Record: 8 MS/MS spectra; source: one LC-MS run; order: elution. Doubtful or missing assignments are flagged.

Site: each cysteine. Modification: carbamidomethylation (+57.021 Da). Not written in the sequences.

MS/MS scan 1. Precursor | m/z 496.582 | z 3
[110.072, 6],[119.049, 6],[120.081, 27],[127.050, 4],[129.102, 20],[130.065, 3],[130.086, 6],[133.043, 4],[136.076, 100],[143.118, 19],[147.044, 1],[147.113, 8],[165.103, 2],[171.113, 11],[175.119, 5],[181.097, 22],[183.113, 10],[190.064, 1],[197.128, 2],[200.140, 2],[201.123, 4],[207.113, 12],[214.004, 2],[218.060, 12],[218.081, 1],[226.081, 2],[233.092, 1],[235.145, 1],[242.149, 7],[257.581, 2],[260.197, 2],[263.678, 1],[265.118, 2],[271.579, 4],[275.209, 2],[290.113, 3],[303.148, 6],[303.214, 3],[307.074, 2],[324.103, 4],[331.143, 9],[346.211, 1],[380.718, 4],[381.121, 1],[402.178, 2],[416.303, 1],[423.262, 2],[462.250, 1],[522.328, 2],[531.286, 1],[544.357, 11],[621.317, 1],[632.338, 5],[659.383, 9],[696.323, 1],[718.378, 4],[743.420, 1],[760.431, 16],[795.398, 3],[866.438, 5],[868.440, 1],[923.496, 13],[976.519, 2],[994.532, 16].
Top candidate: YCGIAYTDQVR[Methyl]K
Confidence in the match: 65%
Close rivals: YCGIAYTD[Methyl]QVRK (5%); something unlisted (30%)
The peaks do not settle the modification site.
What each peak is (top candidate):
y1-H2O	129.102
y1-NH3	130.086
Imm-C(cam)	133.043
Imm-Y	136.076
int GI-CO	143.118
y1	147.113
int GI	171.113
int CG-CO	190.064
y3-NH3²⁺	200.140
int CG	218.060
int GIA	242.149
int YT	265.118
b2	324.103
int CGI	331.143
y6²⁺	380.718
b3	381.121
int CGIA	402.178
y3	416.303
y7²⁺	462.250
y4	544.357
y5	659.383
y6	760.431
y7	923.496
y8-H2O	976.519
y8	994.532

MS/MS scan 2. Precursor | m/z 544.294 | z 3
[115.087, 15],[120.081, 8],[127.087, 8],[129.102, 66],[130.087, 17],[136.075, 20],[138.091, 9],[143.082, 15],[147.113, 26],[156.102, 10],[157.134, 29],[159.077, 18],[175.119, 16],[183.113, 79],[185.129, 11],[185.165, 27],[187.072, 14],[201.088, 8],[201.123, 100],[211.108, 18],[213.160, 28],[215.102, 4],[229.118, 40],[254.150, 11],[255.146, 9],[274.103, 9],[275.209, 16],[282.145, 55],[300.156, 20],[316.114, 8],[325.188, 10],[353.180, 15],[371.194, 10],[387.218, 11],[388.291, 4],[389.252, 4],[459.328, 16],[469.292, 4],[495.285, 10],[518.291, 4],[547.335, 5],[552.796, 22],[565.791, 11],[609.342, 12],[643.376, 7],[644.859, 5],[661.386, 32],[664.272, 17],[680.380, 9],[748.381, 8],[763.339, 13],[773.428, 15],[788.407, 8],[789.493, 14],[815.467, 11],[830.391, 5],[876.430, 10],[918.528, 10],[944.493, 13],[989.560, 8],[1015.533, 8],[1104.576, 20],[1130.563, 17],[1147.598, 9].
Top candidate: no reliable match

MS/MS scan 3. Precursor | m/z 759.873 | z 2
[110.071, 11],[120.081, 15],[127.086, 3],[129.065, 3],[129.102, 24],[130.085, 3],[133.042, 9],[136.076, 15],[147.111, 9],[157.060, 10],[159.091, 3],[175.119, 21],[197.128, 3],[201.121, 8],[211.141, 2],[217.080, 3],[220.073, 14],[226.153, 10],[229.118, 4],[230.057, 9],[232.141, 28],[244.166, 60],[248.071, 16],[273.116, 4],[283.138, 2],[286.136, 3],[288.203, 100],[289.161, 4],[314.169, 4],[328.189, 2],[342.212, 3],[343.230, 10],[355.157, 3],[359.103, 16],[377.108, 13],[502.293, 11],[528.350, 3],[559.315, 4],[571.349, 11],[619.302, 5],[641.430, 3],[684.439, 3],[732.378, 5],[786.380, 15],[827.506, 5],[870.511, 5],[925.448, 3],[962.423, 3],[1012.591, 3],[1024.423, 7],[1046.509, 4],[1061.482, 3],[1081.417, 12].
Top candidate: CSESGQWIGK[Carbamyl]VPK
Confidence in the match: 85%
Close rivals: something unlisted (15%)
Bond coverage: 8 of 12; Residues whose order the peaks leave open: C1-S2, S4-Q6, G9-K10
What each peak is:
y1-H2O	129.102
y1-NH3	130.085
a1	133.042
y1	147.111
Imm-W	159.091
a2	220.073
y2-H2O	226.153
b2-H2O	230.057
y2	244.166
b2	248.071
int SGQ	273.116
int IGK[Carbamyl]	342.212
y3	343.230
b3-H2O	359.103
b3	377.108
y5	571.349
y6	684.439
y7	870.511

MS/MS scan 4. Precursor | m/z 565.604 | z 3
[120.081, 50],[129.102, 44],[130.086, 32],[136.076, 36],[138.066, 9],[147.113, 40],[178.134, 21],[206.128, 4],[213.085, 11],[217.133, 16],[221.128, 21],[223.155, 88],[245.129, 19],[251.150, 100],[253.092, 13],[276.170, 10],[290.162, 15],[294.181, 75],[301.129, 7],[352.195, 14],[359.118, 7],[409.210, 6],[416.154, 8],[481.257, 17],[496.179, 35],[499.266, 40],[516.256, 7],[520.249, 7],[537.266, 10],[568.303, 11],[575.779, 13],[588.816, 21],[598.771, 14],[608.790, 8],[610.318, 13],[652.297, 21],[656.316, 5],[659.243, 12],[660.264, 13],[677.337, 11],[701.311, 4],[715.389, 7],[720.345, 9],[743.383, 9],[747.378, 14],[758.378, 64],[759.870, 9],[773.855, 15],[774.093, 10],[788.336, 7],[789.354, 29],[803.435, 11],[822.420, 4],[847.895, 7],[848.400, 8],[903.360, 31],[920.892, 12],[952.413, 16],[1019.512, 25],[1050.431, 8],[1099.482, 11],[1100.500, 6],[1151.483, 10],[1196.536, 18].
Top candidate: HLTFPFYHDQDFK
Confidence in the match: 75%
Close rivals: something unlisted (25%)
What each peak is:
Imm-F	120.081
y1-H2O	129.102
y1-NH3	130.086
Imm-Y	136.076
y1	147.113
int FP-CO	217.133
a2	223.155
int FP	245.129
b2	251.150
int HD	253.092
y2-H2O	276.170
y2	294.181
int YH	301.129
b3	352.195
int DQD	359.118
y3	409.210
int YHD	416.154
b4-H2O	481.257
int HDQD	496.179
b4	499.266
y4	537.266
y9²⁺	598.771
y5	652.297
b11²⁺	701.311
a6	715.389
b6	743.383
int PFYHDQ	788.336
y6	789.354
precursor²⁺	847.895
precursor²⁺ isotope	848.400
y7	952.413
y8	1099.482
y9	1196.536

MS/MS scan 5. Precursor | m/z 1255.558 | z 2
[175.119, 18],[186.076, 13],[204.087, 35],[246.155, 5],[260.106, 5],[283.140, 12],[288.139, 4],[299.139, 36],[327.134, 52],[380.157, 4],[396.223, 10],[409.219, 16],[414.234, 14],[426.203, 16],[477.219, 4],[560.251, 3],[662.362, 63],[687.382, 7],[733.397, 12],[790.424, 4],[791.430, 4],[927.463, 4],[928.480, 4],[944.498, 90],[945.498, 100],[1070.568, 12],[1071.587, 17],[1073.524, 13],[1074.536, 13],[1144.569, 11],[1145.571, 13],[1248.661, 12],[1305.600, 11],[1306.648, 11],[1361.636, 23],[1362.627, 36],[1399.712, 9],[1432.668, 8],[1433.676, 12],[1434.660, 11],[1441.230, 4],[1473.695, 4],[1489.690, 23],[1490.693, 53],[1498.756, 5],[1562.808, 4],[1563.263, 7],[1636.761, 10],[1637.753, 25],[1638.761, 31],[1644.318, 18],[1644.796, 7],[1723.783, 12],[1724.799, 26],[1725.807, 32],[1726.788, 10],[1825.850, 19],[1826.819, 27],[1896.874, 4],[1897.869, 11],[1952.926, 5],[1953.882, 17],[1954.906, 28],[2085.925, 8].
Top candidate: YYVMGATSFGAGCAEPN[Deamidated]APGVYAR
Confidence in the match: 90%
Close rivals: none in contention
Bond coverage: 19 of 23; Residues whose order the peaks leave open: P16-N17, P19-V21
What each peak is:
y1	175.119
y2	246.155
int VMG	288.139
a2	299.139
b2	327.134
y3	409.219
b3	426.203
y6	662.362
y7	733.397
y9	945.498
y10	1074.536
y11	1145.571
y12	1305.600
y13	1362.627
y14	1433.676
y15	1490.693
y16	1637.753
y16 isotope	1638.761
y17	1724.799
y17 isotope	1725.807
y18	1825.850
y19	1896.874
y20	1953.882

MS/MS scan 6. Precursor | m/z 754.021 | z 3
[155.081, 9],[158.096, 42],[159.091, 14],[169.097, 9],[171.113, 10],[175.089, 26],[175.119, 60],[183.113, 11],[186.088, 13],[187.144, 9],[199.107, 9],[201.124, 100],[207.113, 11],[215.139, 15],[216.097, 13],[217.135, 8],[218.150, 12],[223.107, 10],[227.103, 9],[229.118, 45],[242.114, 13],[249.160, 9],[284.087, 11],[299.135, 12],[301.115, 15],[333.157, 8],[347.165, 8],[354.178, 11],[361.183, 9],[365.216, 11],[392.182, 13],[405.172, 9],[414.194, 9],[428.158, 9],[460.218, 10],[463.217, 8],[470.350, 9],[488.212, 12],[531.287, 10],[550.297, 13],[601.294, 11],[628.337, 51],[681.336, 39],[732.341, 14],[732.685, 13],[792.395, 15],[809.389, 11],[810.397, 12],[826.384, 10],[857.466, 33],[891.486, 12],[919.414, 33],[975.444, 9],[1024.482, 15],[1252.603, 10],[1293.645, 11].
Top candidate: AMPGSYTIGQ[Deamidated]DLSQQMANFAK selected as M+1
Confidence in the match: 65%
Close rivals: AMPGSYTIGQDLSQQMANFAK selected as M+2 (20%); something unlisted (15%)
A deamidated peptide is hard to tell from a heavier isotope of the unmodified one.
What each peak is (top candidate):
a2	175.089
y3²⁺	183.113
y2-NH3	201.124
y2	218.150
int PGS	242.114
int ANF	333.157
y3	365.216
y5	550.297
y6	681.336
y7	809.389
y7 isotope	810.397
y9	1024.482
y11	1252.603

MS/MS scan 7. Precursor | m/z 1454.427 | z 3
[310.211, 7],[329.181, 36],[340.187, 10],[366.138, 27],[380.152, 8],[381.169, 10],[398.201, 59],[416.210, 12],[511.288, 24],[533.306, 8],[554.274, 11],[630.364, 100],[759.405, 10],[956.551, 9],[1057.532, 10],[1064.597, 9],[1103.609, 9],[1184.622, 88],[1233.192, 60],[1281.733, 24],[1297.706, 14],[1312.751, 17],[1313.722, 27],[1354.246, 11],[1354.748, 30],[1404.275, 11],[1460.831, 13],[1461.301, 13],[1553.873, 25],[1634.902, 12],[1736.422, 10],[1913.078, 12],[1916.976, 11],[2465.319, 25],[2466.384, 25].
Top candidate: SQISISNCSDYALNVLEPEIVDLTGSLKKPSGAIEPCILK selected as M+2
Confidence in the match: 55%
Close rivals: SQISISNCSDYALN[Deamidated]VLEPEIVDLTGSLKKPSGAIEPCILK selected as M+1 (35%); something unlisted (10%)
A deamidated peptide is hard to tell from a heavier isotope of the unmodified one.
What each peak is (top candidate):
b3	329.181
int LEP	340.187
b4-H2O	398.201
b4	416.210
b5-H2O	511.288
y4	533.306
y5	630.364
y6	759.405
y18²⁺	956.551
y11	1184.622
y23²⁺	1233.192
y24²⁺	1297.706
y12	1312.751
y25²⁺	1354.246
y25²⁺ isotope	1354.748
y27²⁺	1460.831
y23	2465.319

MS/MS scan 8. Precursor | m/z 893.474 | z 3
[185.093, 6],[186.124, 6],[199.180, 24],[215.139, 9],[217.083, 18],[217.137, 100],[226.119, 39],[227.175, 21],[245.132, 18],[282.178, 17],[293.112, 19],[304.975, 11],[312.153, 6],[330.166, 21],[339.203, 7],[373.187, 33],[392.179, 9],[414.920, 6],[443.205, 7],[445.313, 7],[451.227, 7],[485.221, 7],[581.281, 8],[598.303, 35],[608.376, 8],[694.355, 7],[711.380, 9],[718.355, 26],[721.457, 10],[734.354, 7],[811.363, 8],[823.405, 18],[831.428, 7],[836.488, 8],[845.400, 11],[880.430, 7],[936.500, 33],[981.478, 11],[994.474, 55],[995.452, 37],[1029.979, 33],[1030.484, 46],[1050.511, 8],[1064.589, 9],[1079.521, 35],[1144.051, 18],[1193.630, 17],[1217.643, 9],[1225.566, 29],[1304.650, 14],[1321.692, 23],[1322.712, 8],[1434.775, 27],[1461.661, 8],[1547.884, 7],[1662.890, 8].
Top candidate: MISELAEEINLLQEEVDLYGKLK selected as M+1
Confidence in the match: 75%
Close rivals: MISELAEEIN[Deamidated]LLQEEVDLYGKLK (15%)
A deamidated peptide is hard to tell from a heavier isotope of the unmodified one.
What each peak is (top candidate):
a2	217.137
b2	245.132
int ISE-H2O	312.153
int ISE	330.166
int DLY	392.179
y4	445.313
y5	608.376
y6	721.457
y7	836.488
y9	1064.589
y10	1193.630
y11-NH3	1304.650
y11	1321.692
y12	1434.775
y13	1547.884

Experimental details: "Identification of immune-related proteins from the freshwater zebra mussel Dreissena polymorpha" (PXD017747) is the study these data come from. Source species: Dreissena polymorpha. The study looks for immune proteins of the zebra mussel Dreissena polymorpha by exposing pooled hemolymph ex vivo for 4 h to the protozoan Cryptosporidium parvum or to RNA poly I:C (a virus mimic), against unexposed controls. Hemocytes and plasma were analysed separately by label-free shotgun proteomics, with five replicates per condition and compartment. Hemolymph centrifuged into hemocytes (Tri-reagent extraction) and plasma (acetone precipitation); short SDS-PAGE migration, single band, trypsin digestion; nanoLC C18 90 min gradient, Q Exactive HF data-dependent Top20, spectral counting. The proteins were cleaved with trypsin. Which instrument? Q Exactive HF.